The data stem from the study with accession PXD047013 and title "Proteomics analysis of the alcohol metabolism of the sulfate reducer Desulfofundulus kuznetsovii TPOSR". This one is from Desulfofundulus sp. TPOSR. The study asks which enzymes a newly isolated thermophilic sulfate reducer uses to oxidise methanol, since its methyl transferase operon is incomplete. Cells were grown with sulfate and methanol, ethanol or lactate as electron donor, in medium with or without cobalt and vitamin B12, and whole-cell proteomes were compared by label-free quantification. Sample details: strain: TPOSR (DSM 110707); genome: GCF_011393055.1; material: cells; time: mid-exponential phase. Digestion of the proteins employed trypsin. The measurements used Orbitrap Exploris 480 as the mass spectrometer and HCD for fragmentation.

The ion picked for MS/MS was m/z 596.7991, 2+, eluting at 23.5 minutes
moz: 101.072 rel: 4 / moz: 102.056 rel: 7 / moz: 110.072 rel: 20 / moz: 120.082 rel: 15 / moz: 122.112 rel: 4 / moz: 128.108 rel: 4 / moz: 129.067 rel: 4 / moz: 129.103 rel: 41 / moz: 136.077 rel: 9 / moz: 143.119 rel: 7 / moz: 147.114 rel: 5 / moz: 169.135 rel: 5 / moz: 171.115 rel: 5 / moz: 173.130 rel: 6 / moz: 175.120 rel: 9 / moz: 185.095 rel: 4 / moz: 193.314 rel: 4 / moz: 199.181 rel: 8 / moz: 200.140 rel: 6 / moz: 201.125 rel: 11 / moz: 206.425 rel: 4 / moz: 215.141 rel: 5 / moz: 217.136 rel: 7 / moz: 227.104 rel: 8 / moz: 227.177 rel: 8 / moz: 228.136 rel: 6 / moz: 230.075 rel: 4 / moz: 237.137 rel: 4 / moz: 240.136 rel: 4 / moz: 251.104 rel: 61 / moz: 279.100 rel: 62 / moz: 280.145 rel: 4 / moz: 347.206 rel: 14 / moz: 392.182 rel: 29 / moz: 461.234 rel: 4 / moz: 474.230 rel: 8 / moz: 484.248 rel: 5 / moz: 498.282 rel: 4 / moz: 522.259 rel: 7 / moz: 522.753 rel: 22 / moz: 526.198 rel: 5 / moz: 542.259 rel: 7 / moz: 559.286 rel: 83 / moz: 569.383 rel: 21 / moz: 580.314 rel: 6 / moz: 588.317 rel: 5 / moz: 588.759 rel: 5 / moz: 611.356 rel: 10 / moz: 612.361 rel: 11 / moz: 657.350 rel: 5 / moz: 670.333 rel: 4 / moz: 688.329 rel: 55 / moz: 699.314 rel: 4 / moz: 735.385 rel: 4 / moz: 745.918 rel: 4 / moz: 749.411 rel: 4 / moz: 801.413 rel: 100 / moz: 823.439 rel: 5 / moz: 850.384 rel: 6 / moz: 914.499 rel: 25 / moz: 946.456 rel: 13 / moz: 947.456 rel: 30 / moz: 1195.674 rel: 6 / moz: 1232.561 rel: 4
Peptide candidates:
1. DYIIEPDATR - 0.99
Elemental formula: C52H81N13O19 | Calculated mass: 1191.5772 Da | Precursor error: +5.4 ppm | Bonds covered: 6 of 9 | Termini: one end was not made by the enzyme | Order not fixed by the main ion series: D1-Y2, P6-D7, A8-T9
Ions assigned:
ion	m/z
imm(E)	102.06
imm(Y)	136.08
y1	175.12
int. II-CO	199.18
int. EP	227.10
int. II	227.18
a2	251.10
b2	279.10
y5^2	280.15
y3	347.21
b3	392.18
y5-NH3	542.26
y5	559.29
y6	688.33
y7	801.41
y8	914.50